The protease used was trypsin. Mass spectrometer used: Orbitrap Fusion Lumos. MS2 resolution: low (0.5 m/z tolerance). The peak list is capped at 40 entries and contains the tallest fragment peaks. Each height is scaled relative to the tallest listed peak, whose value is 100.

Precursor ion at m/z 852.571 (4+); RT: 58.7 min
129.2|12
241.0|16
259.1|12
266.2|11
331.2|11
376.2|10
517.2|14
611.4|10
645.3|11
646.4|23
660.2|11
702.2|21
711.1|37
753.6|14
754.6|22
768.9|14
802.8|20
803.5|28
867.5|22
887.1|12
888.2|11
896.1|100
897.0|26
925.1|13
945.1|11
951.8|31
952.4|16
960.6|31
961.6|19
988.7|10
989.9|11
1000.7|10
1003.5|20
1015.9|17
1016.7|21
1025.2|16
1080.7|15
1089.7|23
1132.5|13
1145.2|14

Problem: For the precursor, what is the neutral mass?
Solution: It is 3406.255 Da, since (m/z − 1.00728) × 4 gives that value.

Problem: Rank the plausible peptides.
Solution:
  SKDAQDNDEEEEEGES(+79.97)DEEEEEGEEERR - 0.98

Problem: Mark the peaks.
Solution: 517.2 y8++ | 646.4 y10++ | 711.1 y11++ | 611.4 y14+++ | 945.1 y15++ | 645.3 b6+ | 1003.5 b9+ | 1132.5 b10+ | 867.5 y14-H3PO4++ | 896.1 y15-H3PO4++ | 960.6 y16-H3PO4++ | 1025.2 y17-H3PO4++ | 1089.7 y18-H3PO4++ | 331.2 y2+ or b3+

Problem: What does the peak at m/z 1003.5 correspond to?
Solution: The signal at m/z 1003.5 corresponds to b9+, namely the first 9 residues (SKDAQDNDE), charge 1+.